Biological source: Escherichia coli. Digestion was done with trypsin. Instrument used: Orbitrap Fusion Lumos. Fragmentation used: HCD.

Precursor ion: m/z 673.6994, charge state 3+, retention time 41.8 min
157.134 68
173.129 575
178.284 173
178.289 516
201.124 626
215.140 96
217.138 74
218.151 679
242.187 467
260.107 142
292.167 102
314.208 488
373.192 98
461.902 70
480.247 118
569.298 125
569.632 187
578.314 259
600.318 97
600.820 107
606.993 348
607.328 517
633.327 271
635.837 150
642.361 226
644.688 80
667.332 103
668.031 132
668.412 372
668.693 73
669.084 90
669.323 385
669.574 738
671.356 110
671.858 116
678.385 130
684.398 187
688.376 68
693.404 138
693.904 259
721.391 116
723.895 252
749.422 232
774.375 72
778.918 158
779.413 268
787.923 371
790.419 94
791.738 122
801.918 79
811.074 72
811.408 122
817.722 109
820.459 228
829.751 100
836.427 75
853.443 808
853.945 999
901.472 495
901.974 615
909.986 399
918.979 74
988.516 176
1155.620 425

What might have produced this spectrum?
SLIMQYKPTHAAVVFDAK
Estimated probability: 0.99
Competing matches: none found

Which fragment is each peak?
173.129 (a2) | 201.124 (b2) | 218.151 (y2) | 260.107 (MQ internal) | 292.167 (YK internal) | 314.208 (b3) | 373.192 (IMQ internal) | 480.247 (y4) | 569.298 (y15^3) | 569.632 (y15^3 13C) | 578.314 (y11^2) | 600.318 (b10^2) | 600.820 (b10^2 13C) | 606.993 (y16^3) | 607.328 (y16^3 13C) | 635.837 (b11^2) | 642.361 (y12^2) | 644.688 (y17^3) | 671.356 (b12^2) | 671.858 (b12^2 13C) | 678.385 (y6) | 723.895 (y13^2) | 749.422 (y7) | 778.918 (y14-H2O^2) | 779.413 (y14-NH3^2) | 787.923 (y14^2) | 820.459 (y8) | 853.443 (y15^2) | 853.945 (y15^2 13C) | 901.472 (b16^2) | 901.974 (b16^2 13C) | 909.986 (y16^2) | 1155.620 (y11)